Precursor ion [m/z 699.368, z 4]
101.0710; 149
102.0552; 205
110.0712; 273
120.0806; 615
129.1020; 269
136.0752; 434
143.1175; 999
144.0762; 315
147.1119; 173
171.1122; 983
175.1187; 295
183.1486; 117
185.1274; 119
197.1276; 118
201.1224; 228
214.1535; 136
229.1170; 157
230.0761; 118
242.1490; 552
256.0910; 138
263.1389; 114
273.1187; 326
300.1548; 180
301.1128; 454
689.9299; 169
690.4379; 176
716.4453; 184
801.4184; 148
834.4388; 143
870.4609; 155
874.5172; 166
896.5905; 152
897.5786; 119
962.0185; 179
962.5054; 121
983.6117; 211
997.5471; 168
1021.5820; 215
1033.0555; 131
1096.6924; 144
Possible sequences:
  VAAVEMEAAAIAHVC(+57.02)HLFGTPFVVVR 90%
Modified residues: carbamidomethylation on C15
Calculated monoisotopic mass: 2793.4458 Da
Intensity explained: 59%
Bonds covered: 10 of 25
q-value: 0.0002
Observed mass: 2793.443 Da
Marked peaks:
101.0710; 149 ?
102.0552; 205 immonium E
110.0712; 273 immonium H
120.0806; 615 immonium F
129.1020; 269 ?
136.0752; 434 ?
143.1175; 999 a2+
144.0762; 315 ?
147.1119; 173 ?
171.1122; 983 b2+
175.1187; 295 y1+
183.1486; 117 ?
185.1274; 119 int(AI)
197.1276; 118 ?
201.1224; 228 int(VE-CO)
214.1535; 136 a3+
229.1170; 157 int(VE)
230.0761; 118 ?
242.1490; 552 b3+
256.0910; 138 ?
263.1389; 114 ?
273.1187; 326 ?
300.1548; 180 int(AVE)
301.1128; 454 ?
689.9299; 169 ?
690.4379; 176 ?
716.4453; 184 y6+
801.4184; 148 ?
834.4388; 143 y14++
870.4609; 155 ?
874.5172; 166 y8+
896.5905; 152 ?
897.5786; 119 ?
962.0185; 179 y17++
962.5054; 121 ?
983.6117; 211 ?
997.5471; 168 y18++
1021.5820; 215 y9+
1033.0555; 131 y19++
1096.6924; 144 ?

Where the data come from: Proteins were subjected to digestion with trypsin. Run on Q Exactive HF, fragmented with HCD.